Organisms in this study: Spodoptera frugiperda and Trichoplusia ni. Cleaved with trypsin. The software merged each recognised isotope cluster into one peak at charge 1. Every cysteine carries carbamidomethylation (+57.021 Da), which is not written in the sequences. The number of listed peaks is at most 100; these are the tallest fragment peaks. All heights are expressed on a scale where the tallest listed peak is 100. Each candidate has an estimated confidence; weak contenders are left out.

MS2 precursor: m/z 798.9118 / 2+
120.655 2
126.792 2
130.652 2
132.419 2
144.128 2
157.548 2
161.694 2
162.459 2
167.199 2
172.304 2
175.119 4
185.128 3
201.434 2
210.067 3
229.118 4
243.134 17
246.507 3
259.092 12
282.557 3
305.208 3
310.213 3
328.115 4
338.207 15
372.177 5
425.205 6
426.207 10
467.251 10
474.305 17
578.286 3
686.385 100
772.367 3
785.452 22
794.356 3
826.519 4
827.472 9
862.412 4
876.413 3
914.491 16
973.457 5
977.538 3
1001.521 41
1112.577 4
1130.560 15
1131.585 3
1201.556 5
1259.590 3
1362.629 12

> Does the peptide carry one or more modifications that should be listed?
Yes. Reportable: cyclisation to pyroglutamate on the N-terminus.

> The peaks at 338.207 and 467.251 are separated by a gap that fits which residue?
A gap of 129.044 fits glutamate (E), residue mass 129.043.

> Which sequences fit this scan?
1. [Gln->pyro-Glu]-QLLEESEVPDTVVR 0.99

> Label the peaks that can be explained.
y1 175.119, int EV 229.118, int LE 243.134, int EE 259.092, a3 310.213, b3 338.207, int LEE 372.177, b4 467.251, y4 474.305, b5-H2O 578.286, y6 686.385, y7 785.452, b7-H2O 794.356, y8 914.491, y9 1001.521, y10-H2O 1112.577, y10 1130.560, y11 1259.590

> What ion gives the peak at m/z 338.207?
At m/z 338.207 the ion is b3, which denotes the first 3 residues (QLL), charge 1+.

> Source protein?
Protein ECT2 isoform X1 (LOC118262748, A0A2H1WDB4, Spodoptera frugiperda), residues 917 to 930 (shared; other genes: 1).